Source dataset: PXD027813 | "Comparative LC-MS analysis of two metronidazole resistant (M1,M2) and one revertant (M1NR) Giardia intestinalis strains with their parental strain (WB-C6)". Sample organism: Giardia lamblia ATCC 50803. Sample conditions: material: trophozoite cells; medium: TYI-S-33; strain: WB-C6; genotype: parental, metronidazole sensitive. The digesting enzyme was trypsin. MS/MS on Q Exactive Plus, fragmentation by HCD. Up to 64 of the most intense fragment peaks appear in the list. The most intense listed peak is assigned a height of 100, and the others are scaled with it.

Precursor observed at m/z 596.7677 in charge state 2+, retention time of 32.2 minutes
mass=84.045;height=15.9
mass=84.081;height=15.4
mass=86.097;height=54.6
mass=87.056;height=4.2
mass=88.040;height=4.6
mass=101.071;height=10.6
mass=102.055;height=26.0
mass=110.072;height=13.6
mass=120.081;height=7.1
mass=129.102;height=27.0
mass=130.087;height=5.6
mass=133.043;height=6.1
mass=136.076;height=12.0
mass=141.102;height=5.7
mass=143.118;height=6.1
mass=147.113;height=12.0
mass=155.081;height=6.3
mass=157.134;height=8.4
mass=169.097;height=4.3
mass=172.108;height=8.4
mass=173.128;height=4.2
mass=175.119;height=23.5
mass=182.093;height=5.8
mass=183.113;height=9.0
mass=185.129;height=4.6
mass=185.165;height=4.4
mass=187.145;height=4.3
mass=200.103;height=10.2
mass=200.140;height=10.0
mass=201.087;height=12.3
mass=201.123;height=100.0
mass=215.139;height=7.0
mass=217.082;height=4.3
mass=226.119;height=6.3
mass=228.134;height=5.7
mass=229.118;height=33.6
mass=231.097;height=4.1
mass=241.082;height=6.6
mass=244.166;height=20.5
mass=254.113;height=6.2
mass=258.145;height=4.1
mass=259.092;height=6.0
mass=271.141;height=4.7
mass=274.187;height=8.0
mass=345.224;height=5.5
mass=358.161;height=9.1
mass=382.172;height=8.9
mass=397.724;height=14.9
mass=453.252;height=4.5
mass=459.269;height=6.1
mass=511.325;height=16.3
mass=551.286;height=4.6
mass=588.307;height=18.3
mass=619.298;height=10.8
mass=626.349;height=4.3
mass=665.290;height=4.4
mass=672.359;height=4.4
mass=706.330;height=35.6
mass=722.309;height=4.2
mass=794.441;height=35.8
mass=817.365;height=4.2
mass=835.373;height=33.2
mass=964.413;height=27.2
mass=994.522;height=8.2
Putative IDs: {"DLEESC[Carbamidomethyl]NAVR": "99%"}
Mods: carbamidomethylation on C6 | Elemental formula: C46H77N15O20S | Calculated monoisotopic mass: 1191.5190 Da | Matched intensity: 52% | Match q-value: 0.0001 | Protein: Pelo protein (GL50803_005892, A8BKU3) | Location: 123-132 | Protein's organism: Giardia intestinalis
Explained peaks: y(1) at 175.119, y(2) at 274.187, y(3) at 345.224, y(4) at 459.269, y(5) at 619.298, y(6) at 706.330, y(7) at 835.373, y(8) at 964.413, b(2) at 229.118, b(3) at 358.161, y(7)-H2O at 817.365, a(1) at 88.040, a(2) at 201.123, ES internal at 217.082, EE-CO internal at 231.097, EE-H2O internal at 241.082, EE internal at 259.092, imm E-H2O at 84.045, imm L/I at 86.097, imm N at 87.056, imm E at 102.055, imm C(cam) at 133.043